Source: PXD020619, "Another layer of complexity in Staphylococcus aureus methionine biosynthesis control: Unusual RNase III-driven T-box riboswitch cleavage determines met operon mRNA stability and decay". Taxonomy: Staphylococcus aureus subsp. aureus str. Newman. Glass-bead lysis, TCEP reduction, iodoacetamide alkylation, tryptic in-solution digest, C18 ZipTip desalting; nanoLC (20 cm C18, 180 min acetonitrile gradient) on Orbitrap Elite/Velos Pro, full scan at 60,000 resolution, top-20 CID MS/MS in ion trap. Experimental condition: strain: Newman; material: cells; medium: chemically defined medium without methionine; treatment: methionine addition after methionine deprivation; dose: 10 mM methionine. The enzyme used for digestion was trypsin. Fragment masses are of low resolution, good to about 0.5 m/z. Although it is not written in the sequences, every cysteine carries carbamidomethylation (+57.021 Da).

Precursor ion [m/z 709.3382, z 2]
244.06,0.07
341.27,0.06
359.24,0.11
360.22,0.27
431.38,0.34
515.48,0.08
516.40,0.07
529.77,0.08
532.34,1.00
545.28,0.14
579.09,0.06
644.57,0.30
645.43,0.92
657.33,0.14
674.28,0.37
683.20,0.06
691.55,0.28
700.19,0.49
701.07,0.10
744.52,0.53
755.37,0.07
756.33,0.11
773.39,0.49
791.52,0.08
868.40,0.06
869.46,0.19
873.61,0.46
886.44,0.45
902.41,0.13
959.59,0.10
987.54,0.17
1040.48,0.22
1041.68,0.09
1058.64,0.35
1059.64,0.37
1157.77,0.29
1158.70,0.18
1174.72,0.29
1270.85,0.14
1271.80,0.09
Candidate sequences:
1. NEDWEVITAGQR 0.99
Calculated mass: 1416.6634 Da | Error: -1.1 ppm | Backbone bonds with an ion: 8 of 11 | Species: Staphylococcus aureus | Neutral mass: 1416.662 Da | Stretches of unproven order: N1-E2, G10-R12
Peaks accounted for:
244.06,0.07 = b2
341.27,0.06 = b3-H2O
359.24,0.11 = b3
360.22,0.27 = y3
431.38,0.34 = y4
515.48,0.08 = y5-NH3
516.40,0.07 = unassigned
529.77,0.08 = unassigned
532.34,1.00 = y5
545.28,0.14 = b4
579.09,0.06 = y10-H2O^2
644.57,0.30 = unassigned
645.43,0.92 = y6
657.33,0.14 = b5-NH3
674.28,0.37 = b5
683.20,0.06 = unassigned
691.55,0.28 = unassigned
700.19,0.49 = p-H2O^2
701.07,0.10 = unassigned
744.52,0.53 = y7
755.37,0.07 = b6-H2O
756.33,0.11 = b6-NH3
773.39,0.49 = b6
791.52,0.08 = unassigned
868.40,0.06 = b7-H2O
869.46,0.19 = b7-NH3
873.61,0.46 = y8
886.44,0.45 = b7
902.41,0.13 = unassigned
959.59,0.10 = unassigned
987.54,0.17 = b8
1040.48,0.22 = b9-H2O
1041.68,0.09 = unassigned
1058.64,0.35 = b9
1059.64,0.37 = y9
1157.77,0.29 = unassigned
1158.70,0.18 = unassigned
1174.72,0.29 = y10
1270.85,0.14 = unassigned
1271.80,0.09 = unassigned